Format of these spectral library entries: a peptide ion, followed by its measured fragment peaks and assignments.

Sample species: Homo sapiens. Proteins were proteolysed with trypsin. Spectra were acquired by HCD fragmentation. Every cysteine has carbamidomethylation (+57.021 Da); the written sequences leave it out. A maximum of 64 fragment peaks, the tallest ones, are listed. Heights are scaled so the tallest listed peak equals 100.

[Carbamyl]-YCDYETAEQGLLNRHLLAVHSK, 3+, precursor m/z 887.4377
mz=207.076, intensity=22.02, id=b1
mz=225.099, intensity=8.06, id=internal-HS
mz=234.144, intensity=20.45, id=y2
mz=276.065, intensity=48.14, id=internal-CD
mz=285.154, intensity=8.16
mz=293.113, intensity=9.12, id=internal-YE
mz=324.101, intensity=21.77
mz=348.121, intensity=7.80
mz=353.193, intensity=11.92, id=y3-H2O
mz=367.108, intensity=30.87, id=b2
mz=371.203, intensity=45.65, id=y3
mz=374.096, intensity=15.24
mz=391.125, intensity=13.89
mz=439.129, intensity=64.99, id=internal-CDY
mz=465.109, intensity=8.73
mz=470.271, intensity=15.22, id=y4
mz=482.134, intensity=42.22, id=b3
mz=489.183, intensity=15.83
mz=490.184, intensity=16.45
mz=541.311, intensity=22.75, id=y5
mz=568.173, intensity=16.07, id=internal-CDYE
mz=574.198, intensity=8.65
mz=587.843, intensity=10.59, id=y10++
mz=644.392, intensity=7.95, id=y11++
mz=645.200, intensity=9.93, id=b4
mz=654.396, intensity=19.18, id=y6
mz=674.362, intensity=8.61
mz=727.403, intensity=7.80
mz=729.439, intensity=20.65, id=y13++
mz=751.475, intensity=14.68
mz=785.459, intensity=7.82
mz=793.468, intensity=21.93, id=y14++
mz=813.059, intensity=12.02
mz=813.423, intensity=9.93
mz=818.749, intensity=8.45, id=y21+++
mz=819.078, intensity=23.39, id=y21+++ isotope
mz=849.479, intensity=9.46, id=y15-NH3++
mz=857.992, intensity=28.86, id=y15++
mz=873.104, intensity=10.07
mz=882.100, intensity=8.46
mz=893.512, intensity=43.42, id=y16++
mz=904.534, intensity=10.19, id=y8
mz=935.024, intensity=8.63, id=y17-H2O++
mz=935.517, intensity=21.00, id=y17-NH3++
mz=944.034, intensity=95.15, id=y17++
mz=999.548, intensity=18.12, id=y18-H2O++
mz=1000.047, intensity=29.90, id=y18-NH3++
mz=1008.555, intensity=91.56, id=y18++
mz=1072.073, intensity=8.46
mz=1075.541, intensity=8.08
mz=1081.071, intensity=10.61, id=y19-H2O++
mz=1081.587, intensity=13.79, id=y19-NH3++
mz=1090.084, intensity=58.34, id=y19++
mz=1138.598, intensity=19.21, id=y20-H2O++
mz=1147.599, intensity=100.00, id=y20++
mz=1155.641, intensity=21.02
mz=1218.600, intensity=7.88, id=y21-H2O++
mz=1219.105, intensity=15.46, id=y21-NH3++
mz=1227.624, intensity=51.13, id=y21++
mz=1229.099, intensity=22.21
mz=1417.747, intensity=7.86
mz=1516.851, intensity=13.13
mz=1645.890, intensity=8.23
mz=1646.913, intensity=9.19
Estimated confidence: 0.99